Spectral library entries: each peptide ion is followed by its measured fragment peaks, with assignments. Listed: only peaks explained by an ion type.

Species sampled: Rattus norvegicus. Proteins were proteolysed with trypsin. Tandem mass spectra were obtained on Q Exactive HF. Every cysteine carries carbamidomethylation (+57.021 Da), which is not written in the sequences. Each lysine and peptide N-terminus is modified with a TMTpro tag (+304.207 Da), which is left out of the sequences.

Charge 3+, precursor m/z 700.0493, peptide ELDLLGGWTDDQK
<peaks>
159.092 (61) (W immonium)
305.215 (31) (cleaved tag)
451.320 (100) (y1)
562.352 (14) (y2-NH3)
579.379 (16) (y2)
662.368 (63) (b3)
694.407 (17) (y3)
775.453 (67) (b4)
809.435 (25) (y4)
888.536 (29) (b5)
910.476 (17) (y5)
945.561 (17) (b6)
1002.581 (39) (b7)
</peaks>
Match confidence: confident, 99%

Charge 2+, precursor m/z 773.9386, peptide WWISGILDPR
<peaks>
112.087 (1) (R-NH3 immonium)
158.092 (1) (y1-NH3)
159.092 (3) (W immonium)
175.119 (14) (y1)
254.161 (2) (y2-H2O)
255.145 (6) (y2-NH3)
272.172 (100) (y2)
305.214 (4) (cleaved tag)
463.299 (5) (a1)
491.294 (11) (b1)
649.378 (3) (a2)
677.373 (11) (b2)
762.464 (2) (a3)
790.457 (8) (b3)
877.490 (4) (b4)
934.511 (5) (b5)
1019.600 (2) (a6)
1047.594 (4) (b6)
1056.585 (2) (y9)
1160.679 (2) (b7)
1275.706 (16) (b8)
</peaks>
Match confidence: confident, 99%